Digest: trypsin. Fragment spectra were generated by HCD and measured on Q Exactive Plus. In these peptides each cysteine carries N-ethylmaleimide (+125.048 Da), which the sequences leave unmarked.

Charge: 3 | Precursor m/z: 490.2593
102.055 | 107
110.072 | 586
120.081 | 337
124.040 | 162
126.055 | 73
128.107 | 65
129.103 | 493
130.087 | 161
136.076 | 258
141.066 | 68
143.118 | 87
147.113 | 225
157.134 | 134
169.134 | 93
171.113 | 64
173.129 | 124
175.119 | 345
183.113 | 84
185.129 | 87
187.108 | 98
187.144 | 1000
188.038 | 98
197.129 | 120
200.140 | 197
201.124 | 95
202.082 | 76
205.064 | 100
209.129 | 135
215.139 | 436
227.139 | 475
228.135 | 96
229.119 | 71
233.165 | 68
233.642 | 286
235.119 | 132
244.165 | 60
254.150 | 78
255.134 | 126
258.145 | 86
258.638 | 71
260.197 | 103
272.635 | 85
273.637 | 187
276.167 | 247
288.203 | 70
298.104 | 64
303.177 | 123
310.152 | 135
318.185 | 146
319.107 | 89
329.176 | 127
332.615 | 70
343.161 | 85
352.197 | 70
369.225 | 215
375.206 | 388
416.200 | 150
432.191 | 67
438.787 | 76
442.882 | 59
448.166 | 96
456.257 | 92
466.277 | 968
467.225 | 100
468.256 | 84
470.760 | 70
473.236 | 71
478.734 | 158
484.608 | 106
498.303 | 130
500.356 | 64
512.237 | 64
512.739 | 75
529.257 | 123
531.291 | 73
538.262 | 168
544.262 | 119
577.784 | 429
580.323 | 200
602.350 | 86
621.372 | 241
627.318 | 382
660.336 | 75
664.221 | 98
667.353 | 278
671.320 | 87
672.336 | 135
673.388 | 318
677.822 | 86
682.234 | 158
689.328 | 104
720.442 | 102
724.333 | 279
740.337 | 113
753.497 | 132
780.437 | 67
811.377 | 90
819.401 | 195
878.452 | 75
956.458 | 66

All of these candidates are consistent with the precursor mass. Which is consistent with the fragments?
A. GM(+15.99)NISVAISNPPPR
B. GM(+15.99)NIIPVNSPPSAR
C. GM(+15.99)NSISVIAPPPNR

The peptide is GM(+15.99)NISVAISNPPPR (A).

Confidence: near certain
Annotated peaks:
175.119 → y1
369.225 → y3
466.277 → y4
233.642 → y4^2
580.323 → y5
667.353 → y6
780.437 → y7
205.064 → b2
319.107 → b3
432.191 → b4
689.328 → b7
352.197 → y3-17
141.066 → b2-64
671.320 → b7-18
Likely also present: TIVPTHFSESPPR, charge 3, m/z 489.92; its peaks: b2 215.139, y4 456.257, y6 672.336, y7 819.401, y8 956.458